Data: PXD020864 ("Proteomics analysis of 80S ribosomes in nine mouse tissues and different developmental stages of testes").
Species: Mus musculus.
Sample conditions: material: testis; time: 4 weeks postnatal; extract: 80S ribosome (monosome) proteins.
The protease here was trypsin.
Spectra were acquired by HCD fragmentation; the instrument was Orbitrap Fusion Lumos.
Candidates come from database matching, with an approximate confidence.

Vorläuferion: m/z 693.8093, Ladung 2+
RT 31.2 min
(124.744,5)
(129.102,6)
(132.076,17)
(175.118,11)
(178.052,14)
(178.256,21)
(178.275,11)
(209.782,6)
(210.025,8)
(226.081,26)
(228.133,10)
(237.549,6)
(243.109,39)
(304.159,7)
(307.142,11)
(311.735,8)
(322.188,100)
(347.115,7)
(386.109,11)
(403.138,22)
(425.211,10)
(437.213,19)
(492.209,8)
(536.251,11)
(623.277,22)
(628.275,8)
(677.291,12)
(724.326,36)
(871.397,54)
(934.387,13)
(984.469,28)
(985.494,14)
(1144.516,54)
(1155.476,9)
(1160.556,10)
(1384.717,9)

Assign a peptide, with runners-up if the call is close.
- NQC(+57.02)LFTSTQC(+57.02)K, probability 99%

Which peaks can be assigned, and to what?
* 129.102 = y1-H2O
* 226.081 = b2-NH3
* 243.109 = b2
* 307.142 = y2
* 386.109 = b3-NH3
* 403.138 = b3
* 536.251 = y4
* 623.277 = y5
* 628.275 = y10-NH3++
* 724.326 = y6
* 871.397 = y7
* 984.469 = y8
* 1144.516 = y9

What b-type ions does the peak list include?
b2 and b3.

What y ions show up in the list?
y2, y4, y5, y6, y7, y8 and y9.